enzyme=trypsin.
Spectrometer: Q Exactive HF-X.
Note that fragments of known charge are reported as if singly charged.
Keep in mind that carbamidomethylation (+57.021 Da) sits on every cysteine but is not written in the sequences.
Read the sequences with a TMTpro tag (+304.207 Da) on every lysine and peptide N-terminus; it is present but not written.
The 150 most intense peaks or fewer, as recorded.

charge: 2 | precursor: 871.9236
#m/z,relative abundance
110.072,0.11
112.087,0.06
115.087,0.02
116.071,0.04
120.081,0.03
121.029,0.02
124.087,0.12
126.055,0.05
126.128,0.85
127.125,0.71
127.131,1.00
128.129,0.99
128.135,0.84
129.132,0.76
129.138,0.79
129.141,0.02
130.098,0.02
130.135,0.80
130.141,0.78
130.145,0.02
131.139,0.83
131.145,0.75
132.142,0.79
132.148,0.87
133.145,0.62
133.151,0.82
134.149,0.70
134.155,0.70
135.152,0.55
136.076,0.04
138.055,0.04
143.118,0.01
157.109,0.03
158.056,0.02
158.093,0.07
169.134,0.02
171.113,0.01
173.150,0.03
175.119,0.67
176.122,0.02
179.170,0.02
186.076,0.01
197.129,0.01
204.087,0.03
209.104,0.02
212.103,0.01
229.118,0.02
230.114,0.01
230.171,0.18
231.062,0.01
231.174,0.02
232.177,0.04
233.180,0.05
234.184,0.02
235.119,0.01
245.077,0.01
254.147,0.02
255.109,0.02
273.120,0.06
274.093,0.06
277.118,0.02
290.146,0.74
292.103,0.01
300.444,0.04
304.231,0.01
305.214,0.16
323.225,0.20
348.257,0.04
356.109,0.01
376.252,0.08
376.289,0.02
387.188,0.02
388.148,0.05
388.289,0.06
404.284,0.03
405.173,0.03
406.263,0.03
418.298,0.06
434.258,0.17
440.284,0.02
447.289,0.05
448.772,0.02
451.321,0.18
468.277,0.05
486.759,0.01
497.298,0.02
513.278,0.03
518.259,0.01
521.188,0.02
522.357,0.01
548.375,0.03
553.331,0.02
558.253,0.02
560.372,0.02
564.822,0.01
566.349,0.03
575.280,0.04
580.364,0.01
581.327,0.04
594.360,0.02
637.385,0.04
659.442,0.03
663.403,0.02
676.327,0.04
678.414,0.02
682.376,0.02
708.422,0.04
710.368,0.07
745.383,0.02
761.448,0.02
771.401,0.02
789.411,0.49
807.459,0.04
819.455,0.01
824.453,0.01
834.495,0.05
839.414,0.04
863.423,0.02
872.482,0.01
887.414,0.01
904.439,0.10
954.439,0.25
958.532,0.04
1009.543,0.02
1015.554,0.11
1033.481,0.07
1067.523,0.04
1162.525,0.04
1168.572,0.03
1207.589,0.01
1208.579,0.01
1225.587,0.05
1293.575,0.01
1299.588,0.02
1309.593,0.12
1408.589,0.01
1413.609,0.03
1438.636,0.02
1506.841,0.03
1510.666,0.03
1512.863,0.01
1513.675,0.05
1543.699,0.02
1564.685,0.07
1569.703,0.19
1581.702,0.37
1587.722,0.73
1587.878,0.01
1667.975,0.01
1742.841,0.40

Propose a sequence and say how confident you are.
#1 EFEEDLTGIDDR, confident, 99%

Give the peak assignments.
175.12: y1 | 290.15: y2 | 405.17: y3 | 518.26: y4 | 575.28: y5 | 676.33: y6 | 789.41: y7 | 904.44: y8 | 1033.48: y9 | 1162.53: y10 | 1309.59: y11 | 434.26: b1 | 581.33: b2 | 710.37: b3 | 839.41: b4 | 954.44: b5 | 1067.52: b6 | 1168.57: b7 | 1225.59: b8 | 157.11: y1-H2O | 158.09: y1-NH3 | 273.12: y2-NH3 | 388.15: y3-NH3 | 558.25: y5-NH3 | 771.40: y7-H2O | 887.41: y8-NH3 | 1207.59: b8-H2O | 406.26: a1 | 553.33: a2 | 682.38: a3 | 1742.84: parent | 143.12: GI-CO internal | 171.11: GI internal | 229.12: DL internal | 231.06: DD internal | 245.08: ED internal | 277.12: FE internal | 387.19: DLTG internal | 521.19: FEED internal | 112.09: R-NH3 immonium | 120.08: F immonium | 305.21: cleaved tag | 126.13: tag reporter | 127.13: tag reporter | 127.13: tag reporter | 128.13: tag reporter | 128.14: tag reporter | 129.13: tag reporter | 129.14: tag reporter | 129.14: tag reporter | 130.14: tag reporter | 130.14: tag reporter | 130.15: tag reporter | 131.14: tag reporter | 131.15: tag reporter | 132.14: tag reporter | 132.15: tag reporter | 133.15: tag reporter | 133.15: tag reporter | 134.15: tag reporter | 134.16: tag reporter | 135.15: tag reporter | 176.12: y1 13C

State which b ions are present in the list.
b1, b2, b3, b4, b5, b6, b7 and b8.